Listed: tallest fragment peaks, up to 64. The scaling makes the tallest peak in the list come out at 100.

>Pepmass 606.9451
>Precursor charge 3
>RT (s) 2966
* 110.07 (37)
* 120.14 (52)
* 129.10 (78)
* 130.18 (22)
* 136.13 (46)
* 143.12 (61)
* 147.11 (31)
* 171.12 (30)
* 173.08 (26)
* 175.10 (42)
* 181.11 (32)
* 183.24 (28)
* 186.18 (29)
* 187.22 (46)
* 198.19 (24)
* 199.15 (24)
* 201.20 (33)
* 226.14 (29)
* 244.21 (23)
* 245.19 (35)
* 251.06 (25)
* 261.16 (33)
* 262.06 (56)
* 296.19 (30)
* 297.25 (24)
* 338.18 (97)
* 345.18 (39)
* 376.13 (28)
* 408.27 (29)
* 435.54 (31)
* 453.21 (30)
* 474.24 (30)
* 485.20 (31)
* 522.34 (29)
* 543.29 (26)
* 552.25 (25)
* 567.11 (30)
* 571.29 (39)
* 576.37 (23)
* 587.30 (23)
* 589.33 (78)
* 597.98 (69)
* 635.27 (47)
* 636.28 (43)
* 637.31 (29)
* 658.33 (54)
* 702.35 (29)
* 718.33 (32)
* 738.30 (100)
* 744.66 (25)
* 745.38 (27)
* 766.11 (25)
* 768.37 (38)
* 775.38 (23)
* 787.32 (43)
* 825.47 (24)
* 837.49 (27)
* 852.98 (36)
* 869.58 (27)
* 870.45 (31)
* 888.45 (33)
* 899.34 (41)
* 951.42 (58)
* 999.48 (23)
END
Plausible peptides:
1) KSEPM(ox)LNDTESYFNK, probability 99%
Theoretical neutral mass: 1817.8142 Da
Error: -0.4 ppm
Matched intensity: 33%
Bond coverage: 10 of 14
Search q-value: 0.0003
Ions assigned:
738.30	y12++
129.10	y1-H2O+
589.33	b5+
658.33	y5+
120.14	immonium F
136.13	immonium Y
787.32	y6+
345.18	b3+
571.29	y4+
261.16	y2+
888.45	y7+
147.11	y1+
702.35	b6+
408.27	y3+
173.08	b3++
199.15	b2-NH3+
198.19	b2-H2O+
244.21	y2-NH3+

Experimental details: In terms of species, the sample is from Salmonella phage SPN3US. Protease for the digest: trypsin. The peptides were measured on Orbitrap Fusion Lumos. Fragments were measured at unit resolution, so match them within 0.5 m/z.